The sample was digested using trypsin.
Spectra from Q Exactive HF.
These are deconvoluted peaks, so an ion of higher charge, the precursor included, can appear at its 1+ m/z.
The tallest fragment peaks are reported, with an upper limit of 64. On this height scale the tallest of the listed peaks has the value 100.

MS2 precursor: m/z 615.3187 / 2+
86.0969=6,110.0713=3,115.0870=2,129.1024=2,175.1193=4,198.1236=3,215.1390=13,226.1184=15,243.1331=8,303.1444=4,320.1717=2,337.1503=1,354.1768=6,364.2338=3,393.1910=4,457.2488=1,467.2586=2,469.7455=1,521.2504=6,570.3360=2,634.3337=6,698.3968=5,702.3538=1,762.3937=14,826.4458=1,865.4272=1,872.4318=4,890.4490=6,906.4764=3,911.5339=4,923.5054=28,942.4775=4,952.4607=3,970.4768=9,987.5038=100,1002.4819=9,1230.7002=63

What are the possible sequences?
LEPQQIQAM[+15.9949]R
How sure: confident, 99%
Other possibilities: none found

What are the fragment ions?
y1 (175.1193), y3 (393.1910), y4 (521.2504), y5 (634.3337), y6 (762.3937), y7 (890.4490), y8 (987.5038), b2 (243.1331), y4-CH4SO (457.2488), y5-CH4SO (570.3360), y6-CH4SO (698.3968), y8-CH4SO (923.5054), y8-NH3 (970.4768), a2 (215.1390), internal PQ-CO (198.1236), internal PQ (226.1184), internal PQQ (354.1768), internal PQQI (467.2586), immonium L/I (86.0969)

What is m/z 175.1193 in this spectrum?
The peak at m/z 175.1193 comes from y1, that is, the last residue (R), charge 1+.

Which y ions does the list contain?
y1, y3, y4, y5, y6, y7 and y8.

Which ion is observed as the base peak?
m/z 987.5038 = y8; the last 8 residues (PQQIQAMR), charge 1+.

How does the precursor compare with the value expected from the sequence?
We calculate m/z 615.3190, so the error is -0.5 ppm.